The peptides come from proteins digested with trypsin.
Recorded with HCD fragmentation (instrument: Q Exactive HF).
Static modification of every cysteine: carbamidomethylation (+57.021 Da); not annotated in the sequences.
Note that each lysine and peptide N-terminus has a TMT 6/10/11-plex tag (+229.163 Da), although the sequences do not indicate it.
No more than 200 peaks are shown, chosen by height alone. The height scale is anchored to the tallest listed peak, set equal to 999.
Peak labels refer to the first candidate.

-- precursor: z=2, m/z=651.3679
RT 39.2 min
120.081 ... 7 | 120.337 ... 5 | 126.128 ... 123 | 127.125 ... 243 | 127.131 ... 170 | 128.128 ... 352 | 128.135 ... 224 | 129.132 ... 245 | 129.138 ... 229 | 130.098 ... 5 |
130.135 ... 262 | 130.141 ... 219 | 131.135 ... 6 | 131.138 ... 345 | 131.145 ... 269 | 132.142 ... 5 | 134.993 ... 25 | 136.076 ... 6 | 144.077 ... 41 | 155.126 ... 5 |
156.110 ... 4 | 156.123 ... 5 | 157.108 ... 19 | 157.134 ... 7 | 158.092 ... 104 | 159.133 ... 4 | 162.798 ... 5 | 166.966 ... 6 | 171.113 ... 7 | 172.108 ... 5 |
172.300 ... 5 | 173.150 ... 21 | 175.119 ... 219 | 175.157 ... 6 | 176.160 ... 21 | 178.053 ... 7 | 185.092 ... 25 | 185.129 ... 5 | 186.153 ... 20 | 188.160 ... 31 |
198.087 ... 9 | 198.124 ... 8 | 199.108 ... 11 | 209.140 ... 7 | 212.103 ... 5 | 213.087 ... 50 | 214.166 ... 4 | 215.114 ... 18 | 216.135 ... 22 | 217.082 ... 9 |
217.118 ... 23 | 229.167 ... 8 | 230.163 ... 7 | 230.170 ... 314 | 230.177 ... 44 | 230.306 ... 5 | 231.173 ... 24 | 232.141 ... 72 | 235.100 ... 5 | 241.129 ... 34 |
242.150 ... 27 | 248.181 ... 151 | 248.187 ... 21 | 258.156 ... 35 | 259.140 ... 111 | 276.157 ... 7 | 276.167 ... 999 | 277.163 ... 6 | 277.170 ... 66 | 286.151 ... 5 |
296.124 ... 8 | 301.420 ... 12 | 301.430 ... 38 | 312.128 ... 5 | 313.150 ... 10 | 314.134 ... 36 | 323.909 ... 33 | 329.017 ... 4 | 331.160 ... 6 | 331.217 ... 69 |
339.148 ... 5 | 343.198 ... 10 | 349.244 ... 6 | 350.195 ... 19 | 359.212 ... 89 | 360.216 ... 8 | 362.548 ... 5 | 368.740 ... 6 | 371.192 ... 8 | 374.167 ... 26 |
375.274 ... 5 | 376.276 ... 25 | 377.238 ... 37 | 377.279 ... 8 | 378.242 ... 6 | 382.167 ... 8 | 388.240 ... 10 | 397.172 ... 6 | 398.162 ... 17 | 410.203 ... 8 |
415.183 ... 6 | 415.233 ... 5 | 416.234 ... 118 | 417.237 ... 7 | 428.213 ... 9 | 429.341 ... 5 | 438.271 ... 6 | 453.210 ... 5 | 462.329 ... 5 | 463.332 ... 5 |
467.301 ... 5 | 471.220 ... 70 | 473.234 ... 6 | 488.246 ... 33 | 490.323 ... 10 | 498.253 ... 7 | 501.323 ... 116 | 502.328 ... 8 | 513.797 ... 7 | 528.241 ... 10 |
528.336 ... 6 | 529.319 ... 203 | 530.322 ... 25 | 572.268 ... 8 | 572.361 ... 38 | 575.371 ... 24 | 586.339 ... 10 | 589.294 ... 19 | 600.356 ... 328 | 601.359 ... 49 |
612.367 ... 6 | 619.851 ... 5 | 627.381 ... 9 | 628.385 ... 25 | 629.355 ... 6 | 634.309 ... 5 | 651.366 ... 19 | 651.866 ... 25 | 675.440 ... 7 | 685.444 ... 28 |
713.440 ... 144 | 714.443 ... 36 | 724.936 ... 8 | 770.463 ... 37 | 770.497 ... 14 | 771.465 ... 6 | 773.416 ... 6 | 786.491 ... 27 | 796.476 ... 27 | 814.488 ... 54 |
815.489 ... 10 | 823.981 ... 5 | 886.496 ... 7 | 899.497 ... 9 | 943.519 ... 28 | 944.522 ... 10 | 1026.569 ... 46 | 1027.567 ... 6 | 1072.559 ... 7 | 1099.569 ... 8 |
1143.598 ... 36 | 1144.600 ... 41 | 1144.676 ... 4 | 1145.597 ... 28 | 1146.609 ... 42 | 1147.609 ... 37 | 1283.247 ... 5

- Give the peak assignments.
  175.119 y1 +R
276.167 y2 +T
488.246 y4 +PD
589.294 y5 +T
773.416 y7 +AL
886.496 y8 +L
943.519 y9 +G
359.212 b1 +E
416.234 b2 +G
529.319 b3 +L
600.356 b4 +A
713.440 b5 +L
814.488 b6 +T
1026.569 b8 +PD
157.108 y1-H2O
158.092 y1-NH3
258.156 y2-H2O
259.140 y2-NH3
374.167 y3-NH3
471.220 y4-NH3
572.268 y5-NH3
796.476 b6-H2O
331.217 a1
388.240 a2
501.323 a3
572.361 a4
685.444 a5
786.491 a6
651.366 precursor^2
157.134 internal-LA-CO
171.113 internal-GL
185.092 internal-PD-CO
185.129 internal-LA
199.108 internal-TP
213.087 internal-PD
217.082 internal-DT
242.150 internal-GLA
296.124 internal-TPD-H2O
314.134 internal-TPD
415.183 internal-TPDT
230.170 whole tag
126.128 reporter
127.125 reporter
127.131 reporter
128.128 reporter
128.135 reporter
129.132 reporter
129.138 reporter
130.135 reporter
130.141 reporter
131.135 reporter
131.138 reporter
131.145 reporter
132.142 reporter 13C
231.173 whole tag 13C
277.170 y2 13C
360.216 b1 13C
417.237 b2 13C
502.328 a3 13C
530.322 b3 13C
601.359 b4 13C
651.866 precursor^2 13C
714.443 b5 13C
815.489 b6 13C
944.522 y9 13C
1027.567 b8 13C

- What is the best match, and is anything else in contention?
  EGLALTPDTR
ID confidence: 99%

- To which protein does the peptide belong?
  Disks large-associated protein 2 (Dlgap2, Q8BJ42), residues 358 to 367.

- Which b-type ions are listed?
  b1, b2, b3, b4, b5, b6 and b8.